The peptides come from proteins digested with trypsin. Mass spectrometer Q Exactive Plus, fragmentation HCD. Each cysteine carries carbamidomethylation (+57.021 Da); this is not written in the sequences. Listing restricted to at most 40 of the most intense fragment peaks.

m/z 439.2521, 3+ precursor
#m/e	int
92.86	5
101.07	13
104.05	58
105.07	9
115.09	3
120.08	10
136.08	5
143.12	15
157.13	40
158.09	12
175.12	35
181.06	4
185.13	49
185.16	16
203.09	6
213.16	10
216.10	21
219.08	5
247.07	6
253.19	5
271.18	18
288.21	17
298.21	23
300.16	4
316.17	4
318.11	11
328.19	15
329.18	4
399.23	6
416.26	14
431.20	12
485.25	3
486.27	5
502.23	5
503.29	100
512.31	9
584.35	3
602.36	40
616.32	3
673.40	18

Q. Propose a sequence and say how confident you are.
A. LALVDMAVSQLR
Certainty: 0.99

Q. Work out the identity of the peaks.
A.
mz,ion
101.07,immonium Q
104.05,immonium M
157.13,a2
158.09,y1-NH3
175.12,y1
185.13,b2
185.16,int. LV-CO
203.09,int. MA
213.16,int. LV
216.10,int. SQ
219.08,int. DM-CO
247.07,int. DM
271.18,y2-NH3
288.21,y2
298.21,b3
318.11,int. DMA
328.19,int. LVD
329.18,int. SQL
416.26,y3
486.27,y4-NH3
503.29,y4
512.31,b5
584.35,y5-H2O
602.36,y5
673.40,y6

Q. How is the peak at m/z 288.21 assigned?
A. m/z 288.21 = y2; the last 2 residues (LR), charge 1+.